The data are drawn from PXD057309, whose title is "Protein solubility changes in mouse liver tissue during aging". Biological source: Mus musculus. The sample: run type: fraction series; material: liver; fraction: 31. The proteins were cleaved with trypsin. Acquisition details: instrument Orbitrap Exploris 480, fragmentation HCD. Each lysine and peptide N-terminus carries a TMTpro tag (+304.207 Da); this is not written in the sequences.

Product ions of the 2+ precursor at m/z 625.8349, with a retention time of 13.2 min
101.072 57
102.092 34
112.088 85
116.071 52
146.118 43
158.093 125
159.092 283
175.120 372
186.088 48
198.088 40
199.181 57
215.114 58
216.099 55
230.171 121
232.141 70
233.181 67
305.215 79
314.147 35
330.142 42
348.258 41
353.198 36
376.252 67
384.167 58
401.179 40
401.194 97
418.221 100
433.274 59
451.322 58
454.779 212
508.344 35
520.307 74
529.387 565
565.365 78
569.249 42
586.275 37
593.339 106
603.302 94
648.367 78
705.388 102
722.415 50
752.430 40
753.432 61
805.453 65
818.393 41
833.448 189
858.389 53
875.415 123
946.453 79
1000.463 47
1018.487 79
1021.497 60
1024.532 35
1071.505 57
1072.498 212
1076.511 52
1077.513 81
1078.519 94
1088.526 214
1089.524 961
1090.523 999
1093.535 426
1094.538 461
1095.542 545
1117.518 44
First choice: AGSQGQWGR
Probability: 99%
PTMs: only the fixed ones; Share of listed intensity explained: 28%; Protein match: 7-dehydrocholesterol reductase (Dhcr7, O88455); Protein positions: 19-27; Taxon: Mus musculus; Order not shown by the fragments: none
Assigned peaks:
mz,ion
101.07,imm. Q
112.09,imm. R-NH3
158.09,y1-NH3
159.09,imm. W
175.12,y1
215.11,y2-NH3
232.14,y2
305.22,intact tag
314.15,internal QGQ
330.14,internal GSQG
348.26,a1
376.25,b1
401.18,internal SQGQ
401.19,y3-NH3
418.22,y3
433.27,b2
520.31,b3
586.28,y5-NH3
603.30,y5
648.37,b4
705.39,b5
805.45,a6
818.39,y7
833.45,b6
858.39,y8-NH3
875.42,y8